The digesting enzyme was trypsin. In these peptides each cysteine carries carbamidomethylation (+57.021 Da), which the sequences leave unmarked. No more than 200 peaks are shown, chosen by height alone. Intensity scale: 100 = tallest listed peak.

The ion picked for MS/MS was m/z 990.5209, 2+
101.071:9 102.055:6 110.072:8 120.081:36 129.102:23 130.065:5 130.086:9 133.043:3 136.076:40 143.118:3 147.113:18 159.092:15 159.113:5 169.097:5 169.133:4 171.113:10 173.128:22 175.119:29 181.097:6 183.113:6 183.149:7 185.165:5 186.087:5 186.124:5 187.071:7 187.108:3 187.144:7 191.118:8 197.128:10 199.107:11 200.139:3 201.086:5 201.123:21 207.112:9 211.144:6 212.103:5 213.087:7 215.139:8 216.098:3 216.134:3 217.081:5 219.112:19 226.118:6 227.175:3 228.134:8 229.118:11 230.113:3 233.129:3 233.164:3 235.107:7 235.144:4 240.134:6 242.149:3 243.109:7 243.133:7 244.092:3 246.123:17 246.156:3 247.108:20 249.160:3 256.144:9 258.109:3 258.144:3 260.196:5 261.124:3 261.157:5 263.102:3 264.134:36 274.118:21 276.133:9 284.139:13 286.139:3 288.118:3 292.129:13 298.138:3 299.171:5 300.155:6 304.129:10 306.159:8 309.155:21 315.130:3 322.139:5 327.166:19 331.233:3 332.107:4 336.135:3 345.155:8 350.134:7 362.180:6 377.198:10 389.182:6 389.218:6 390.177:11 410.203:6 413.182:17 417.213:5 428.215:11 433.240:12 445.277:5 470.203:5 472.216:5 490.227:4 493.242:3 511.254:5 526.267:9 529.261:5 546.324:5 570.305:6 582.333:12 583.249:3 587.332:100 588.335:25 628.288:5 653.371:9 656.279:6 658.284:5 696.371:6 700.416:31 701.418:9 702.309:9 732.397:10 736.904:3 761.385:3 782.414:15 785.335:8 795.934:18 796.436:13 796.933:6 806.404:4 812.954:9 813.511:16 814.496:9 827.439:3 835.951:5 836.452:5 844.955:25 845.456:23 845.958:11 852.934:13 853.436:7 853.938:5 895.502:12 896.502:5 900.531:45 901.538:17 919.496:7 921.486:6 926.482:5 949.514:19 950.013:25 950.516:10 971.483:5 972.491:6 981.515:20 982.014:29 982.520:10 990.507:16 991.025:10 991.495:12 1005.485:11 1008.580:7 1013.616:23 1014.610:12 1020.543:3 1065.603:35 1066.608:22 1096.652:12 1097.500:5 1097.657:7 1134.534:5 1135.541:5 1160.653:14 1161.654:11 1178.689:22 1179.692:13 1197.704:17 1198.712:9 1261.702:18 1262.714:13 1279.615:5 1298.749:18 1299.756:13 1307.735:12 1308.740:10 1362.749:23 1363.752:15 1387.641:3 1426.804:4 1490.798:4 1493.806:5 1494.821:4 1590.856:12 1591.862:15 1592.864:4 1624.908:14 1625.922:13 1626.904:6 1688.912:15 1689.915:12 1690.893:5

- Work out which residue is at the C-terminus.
  Lysine, K.

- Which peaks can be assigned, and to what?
  102.055 immonium E; 110.072 immonium H; 120.081 immonium F; 129.102 y1-H2O; 130.086 y1-NH3; 147.113 y1; 159.092 immonium W; 191.118 a2; 219.112 b2; 243.109 internal-AGN; 260.196 y2; 276.133 b3; 299.171 internal-NAL; 300.155 internal-ELG; 331.233 y3; 362.180 a4; 390.177 b4; 413.182 internal-PWE; 445.277 y4; 470.203 b5-NH3; 526.267 internal-PWEL; 582.333 y5; 653.371 y6; 656.279 b6-NH3; 696.371 internal-PWELGL; 782.414 y7; 795.934 y14++; 796.436 y14++ 13C; 796.933 y14++ 13C2; 895.502 y8; 896.502 y8 13C; 981.515 precursor-H2O++; 982.014 precursor-NH3++; 982.520 precursor-NH3++ 13C; 1008.580 y9; 1065.603 y10; 1066.608 y10 13C; 1178.689 y11; 1179.692 y11 13C; 1307.735 y12; 1308.740 y12 13C; 1493.806 y13; 1494.821 y13 13C; 1590.856 y14; 1591.862 y14 13C; 1592.864 y14 13C2

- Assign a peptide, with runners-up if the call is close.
  FAGNPWELGLIEAHNALK
Confidence in the match: 0.99